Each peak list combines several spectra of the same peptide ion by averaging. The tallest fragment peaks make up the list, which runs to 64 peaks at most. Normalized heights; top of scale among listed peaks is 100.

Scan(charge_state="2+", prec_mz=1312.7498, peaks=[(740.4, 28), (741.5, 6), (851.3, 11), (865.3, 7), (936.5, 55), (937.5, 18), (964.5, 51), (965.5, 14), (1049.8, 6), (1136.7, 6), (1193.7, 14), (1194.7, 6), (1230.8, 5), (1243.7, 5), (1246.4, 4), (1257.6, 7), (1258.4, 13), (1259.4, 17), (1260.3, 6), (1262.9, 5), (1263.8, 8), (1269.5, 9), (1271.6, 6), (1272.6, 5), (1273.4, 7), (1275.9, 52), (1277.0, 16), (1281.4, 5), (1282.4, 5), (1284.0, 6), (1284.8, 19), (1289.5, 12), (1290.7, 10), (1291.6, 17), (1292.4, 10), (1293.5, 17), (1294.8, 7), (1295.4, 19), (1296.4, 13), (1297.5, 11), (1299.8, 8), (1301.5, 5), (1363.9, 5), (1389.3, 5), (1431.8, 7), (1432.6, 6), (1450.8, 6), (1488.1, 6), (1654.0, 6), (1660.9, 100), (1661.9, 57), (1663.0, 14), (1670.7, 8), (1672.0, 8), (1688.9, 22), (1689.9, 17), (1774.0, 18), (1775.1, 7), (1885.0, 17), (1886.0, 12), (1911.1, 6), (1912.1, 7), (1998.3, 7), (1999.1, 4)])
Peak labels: 1660.9 -> y16, 1661.9 -> y16 M+1, 936.5 -> y8, 964.5 -> b8, 740.4 -> y6, 1688.9 -> b16, 937.5 -> y8 M+1, 1774.0 -> y17, 1885.0 -> b18, 1689.9 -> b16 M+1, 965.5 -> b8 M+1, 1193.7 -> y11, 1886.0 -> b18 M+1, 851.3 -> b7, 1912.1 -> y18 M+1, 1431.8 -> b13, 1775.1 -> y17 M+1, 1450.8 -> y14, 741.5 -> y6 M+1, 1911.1 -> y18, 1194.7 -> y11 M+1, 1136.7 -> y10, 1363.9 -> y13, 1243.7 -> b11-H2O
Suggested sequence: WLVEVSHLPLSGLGSIPVPLQQVR
Est. probability: 90%
Matched intensity: 55%

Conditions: Species sampled: Rattus norvegicus. The data were collected using CID fragmentation. MS2 resolution: low (0.5 m/z tolerance).